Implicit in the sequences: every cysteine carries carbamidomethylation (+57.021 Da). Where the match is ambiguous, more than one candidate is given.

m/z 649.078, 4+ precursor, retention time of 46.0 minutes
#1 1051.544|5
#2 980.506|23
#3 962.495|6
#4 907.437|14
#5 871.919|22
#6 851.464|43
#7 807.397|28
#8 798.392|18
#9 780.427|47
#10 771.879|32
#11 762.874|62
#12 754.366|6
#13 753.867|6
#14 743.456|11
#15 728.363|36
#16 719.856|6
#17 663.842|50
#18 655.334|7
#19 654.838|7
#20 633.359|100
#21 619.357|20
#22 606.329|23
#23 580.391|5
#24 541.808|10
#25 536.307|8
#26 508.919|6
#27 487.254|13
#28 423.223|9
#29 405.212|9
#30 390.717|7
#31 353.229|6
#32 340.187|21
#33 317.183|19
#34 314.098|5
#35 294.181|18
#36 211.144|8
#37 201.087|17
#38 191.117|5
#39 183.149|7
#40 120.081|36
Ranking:
1. RPVKVYPNGAEDESAEAFPLEFK (prob. 0.99)
Mods: none
Elemental formula: C118H177N29O37
Intensity explained: 94%
Bond coverage: 15 of 22
Protein: Pro-opiomelanocortin (POMC, P01189)
Species: Homo sapiens
Precursor neutral mass: 2592.283 Da
Stretches of unproven order: R1-V3, K4-V5, P7-A10, F22-K23
Assignments:
294.181: y2
423.223: y3
536.307: y4
633.359: y5
317.183: y5²⁺
780.427: y6
390.717: y6²⁺
851.464: y7
980.506: y8
1051.544: y9
353.229: b3
580.391: b5
743.456: b6
541.808: b10²⁺
606.329: b11²⁺
663.842: b12²⁺
728.363: b13²⁺
771.879: b14²⁺
807.397: b15²⁺
871.919: b16²⁺
907.437: b17²⁺
405.212: y3-H2O
962.495: y8-H2O
654.838: b12-H2O²⁺
655.334: b12-NH3²⁺
719.856: b13-NH3²⁺
762.874: b14-H2O²⁺
798.392: b15-H2O²⁺
183.149: internal PL-CO
201.087: internal AE
211.144: internal PL
340.187: internal PLE
487.254: internal FPLE
120.081: immonium F

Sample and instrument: Origin (species): Homo sapiens. Digestion enzyme: trypsin. Fragmentation by HCD.